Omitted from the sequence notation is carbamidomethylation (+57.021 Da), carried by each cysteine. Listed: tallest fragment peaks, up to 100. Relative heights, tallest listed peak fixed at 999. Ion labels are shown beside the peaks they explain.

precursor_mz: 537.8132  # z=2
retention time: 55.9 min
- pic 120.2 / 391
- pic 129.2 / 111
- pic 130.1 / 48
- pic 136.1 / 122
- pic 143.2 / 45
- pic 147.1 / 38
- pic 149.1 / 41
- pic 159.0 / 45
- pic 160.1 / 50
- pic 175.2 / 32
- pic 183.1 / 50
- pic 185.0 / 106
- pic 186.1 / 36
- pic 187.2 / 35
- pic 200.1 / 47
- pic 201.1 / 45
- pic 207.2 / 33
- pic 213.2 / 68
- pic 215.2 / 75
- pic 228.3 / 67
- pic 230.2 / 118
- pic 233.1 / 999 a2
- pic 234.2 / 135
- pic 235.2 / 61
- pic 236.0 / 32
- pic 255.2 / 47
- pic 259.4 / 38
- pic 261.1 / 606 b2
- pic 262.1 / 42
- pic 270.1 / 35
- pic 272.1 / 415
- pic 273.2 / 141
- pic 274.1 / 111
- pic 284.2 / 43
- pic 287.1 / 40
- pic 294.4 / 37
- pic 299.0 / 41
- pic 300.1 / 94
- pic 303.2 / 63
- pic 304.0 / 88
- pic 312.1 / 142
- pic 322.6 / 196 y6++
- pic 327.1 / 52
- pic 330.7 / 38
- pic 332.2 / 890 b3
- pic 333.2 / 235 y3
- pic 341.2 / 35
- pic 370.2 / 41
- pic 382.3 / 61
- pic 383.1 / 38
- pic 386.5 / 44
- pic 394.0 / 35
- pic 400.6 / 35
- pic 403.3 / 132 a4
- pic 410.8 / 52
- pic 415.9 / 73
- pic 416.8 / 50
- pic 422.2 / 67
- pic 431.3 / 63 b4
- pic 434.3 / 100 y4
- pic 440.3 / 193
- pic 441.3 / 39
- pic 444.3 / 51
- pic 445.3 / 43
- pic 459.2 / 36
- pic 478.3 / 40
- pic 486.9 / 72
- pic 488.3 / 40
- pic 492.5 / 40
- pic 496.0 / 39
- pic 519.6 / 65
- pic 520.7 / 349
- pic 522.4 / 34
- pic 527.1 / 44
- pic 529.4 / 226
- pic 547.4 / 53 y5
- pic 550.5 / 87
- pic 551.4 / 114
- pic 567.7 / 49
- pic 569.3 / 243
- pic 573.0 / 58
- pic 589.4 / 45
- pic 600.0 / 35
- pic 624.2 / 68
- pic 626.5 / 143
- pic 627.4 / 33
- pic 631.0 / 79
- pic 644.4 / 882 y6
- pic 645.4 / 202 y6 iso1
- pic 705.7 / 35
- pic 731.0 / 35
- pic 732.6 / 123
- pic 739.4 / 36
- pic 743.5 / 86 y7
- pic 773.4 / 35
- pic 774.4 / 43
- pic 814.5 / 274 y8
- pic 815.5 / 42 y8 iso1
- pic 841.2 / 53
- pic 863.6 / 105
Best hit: FIAVPLTKEG (confident)
Formula: C51H83N11O14 | Error: -0.2 ppm | Bonds covered: 6 of 9 | Observed mass: 1073.612 Da

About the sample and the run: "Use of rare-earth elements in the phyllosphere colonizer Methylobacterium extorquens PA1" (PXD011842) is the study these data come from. Organism of origin: Methylorubrum extorquens PA1. Sample details: strain: PA1; material: bacterial cells; setting: in planta (Arabidopsis thaliana phyllosphere). The protease here was trypsin. MS2 spectra: HCD, acquired on Orbitrap Fusion. Expect fragment mass errors of up to 0.5 m/z.